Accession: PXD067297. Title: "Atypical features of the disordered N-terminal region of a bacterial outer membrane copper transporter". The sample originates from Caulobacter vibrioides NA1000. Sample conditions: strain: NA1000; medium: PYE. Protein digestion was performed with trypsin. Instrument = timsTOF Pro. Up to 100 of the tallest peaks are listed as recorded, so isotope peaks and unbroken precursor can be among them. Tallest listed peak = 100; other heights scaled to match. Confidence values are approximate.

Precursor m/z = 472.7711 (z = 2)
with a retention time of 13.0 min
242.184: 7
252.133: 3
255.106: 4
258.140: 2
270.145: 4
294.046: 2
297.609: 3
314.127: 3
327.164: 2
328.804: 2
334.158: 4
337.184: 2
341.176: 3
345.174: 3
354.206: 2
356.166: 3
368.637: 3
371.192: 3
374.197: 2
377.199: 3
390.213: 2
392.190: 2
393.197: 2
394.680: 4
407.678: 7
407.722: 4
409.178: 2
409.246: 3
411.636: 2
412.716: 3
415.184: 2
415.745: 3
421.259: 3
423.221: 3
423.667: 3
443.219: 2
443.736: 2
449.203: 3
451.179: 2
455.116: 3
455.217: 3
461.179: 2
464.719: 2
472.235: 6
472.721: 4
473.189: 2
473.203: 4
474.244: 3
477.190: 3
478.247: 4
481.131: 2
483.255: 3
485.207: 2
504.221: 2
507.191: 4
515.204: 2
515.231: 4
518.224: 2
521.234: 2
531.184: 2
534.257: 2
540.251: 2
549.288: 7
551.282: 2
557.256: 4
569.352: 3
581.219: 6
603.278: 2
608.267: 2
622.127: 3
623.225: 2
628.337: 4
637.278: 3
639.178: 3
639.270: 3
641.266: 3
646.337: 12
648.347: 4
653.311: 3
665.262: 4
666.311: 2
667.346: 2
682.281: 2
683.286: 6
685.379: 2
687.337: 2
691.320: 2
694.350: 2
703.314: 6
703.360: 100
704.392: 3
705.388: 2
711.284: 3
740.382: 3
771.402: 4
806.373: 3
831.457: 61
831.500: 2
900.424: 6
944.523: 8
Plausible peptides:
1. IKGPATTQ(deam)K (95%)
Modifications: deamidation on Q8; Theoretical neutral mass: 943.5338 Da; Source protein: Cell division protein DipM (dipM, A0A0H3C9Q9); Position in protein: 337-345; Stretches of unproven order: T7-K9
Identified fragments: 377.199 (y3); 478.247 (y4); 549.288 (y5); 646.337 (y6); 703.360 (y7); 831.457 (y8); 242.184 (b2); 628.337 (y6-H2O); 407.722 (y8-NH3^2+); 252.133 (int. PAT-H2O); 270.145 (int. PAT); 327.164 (int. GPAT); 371.192 (int. PATT)